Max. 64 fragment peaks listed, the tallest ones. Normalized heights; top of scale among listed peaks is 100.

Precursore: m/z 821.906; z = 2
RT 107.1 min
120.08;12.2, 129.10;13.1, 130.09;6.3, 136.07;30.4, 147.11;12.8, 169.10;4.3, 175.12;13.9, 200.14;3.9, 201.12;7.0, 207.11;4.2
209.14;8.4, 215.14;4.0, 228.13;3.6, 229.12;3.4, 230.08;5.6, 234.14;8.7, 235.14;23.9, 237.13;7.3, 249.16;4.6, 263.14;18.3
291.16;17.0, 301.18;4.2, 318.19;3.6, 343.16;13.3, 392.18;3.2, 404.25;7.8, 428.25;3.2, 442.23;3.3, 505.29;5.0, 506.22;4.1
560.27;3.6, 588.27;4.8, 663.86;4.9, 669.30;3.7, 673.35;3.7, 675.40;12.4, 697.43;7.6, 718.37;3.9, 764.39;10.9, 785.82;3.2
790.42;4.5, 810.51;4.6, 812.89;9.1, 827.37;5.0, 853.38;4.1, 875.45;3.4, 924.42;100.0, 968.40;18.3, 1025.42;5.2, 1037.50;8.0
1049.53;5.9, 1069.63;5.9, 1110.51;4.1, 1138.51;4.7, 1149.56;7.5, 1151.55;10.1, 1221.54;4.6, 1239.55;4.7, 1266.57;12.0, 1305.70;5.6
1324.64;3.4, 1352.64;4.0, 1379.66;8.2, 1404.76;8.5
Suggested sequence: DREGFFTN[+0.9840]GLTLGSK (prob. 99%)
PTMs: deamidation on N8
Elemental formula: C72H111N19O25
Calculated monoisotopic mass: 1641.7999 Da
Matched intensity: 30%
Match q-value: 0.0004
Species: Sparus aurata
Precursor neutral mass: 1641.797 Da
Order not fixed by the main ion series: R2-T7
Assignments:
y1+ 147.11
y2+ 234.14
y3+ 291.16
y4+ 404.25
y5+ 505.29
y7+ 675.40
y8+ 790.42
y14++ 764.39
b7+ 853.38
b8+ 968.40
b9+ 1025.42
b10+ 1138.51
b11+ 1239.55
b12+ 1352.64
y1-H2O+ 129.10
y1-NH3+ 130.09
b11-H2O+ 1221.54
a10+ 1110.51
precursor-H2O++ 812.89
immonium F 120.08

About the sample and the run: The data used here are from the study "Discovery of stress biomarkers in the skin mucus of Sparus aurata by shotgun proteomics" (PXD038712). The biological source of the sample is Sparus aurata. The sample: material: skin mucus; treatment: repeated net-handling. enzyme=trypsin. Tandem mass spectra were obtained on Q Exactive.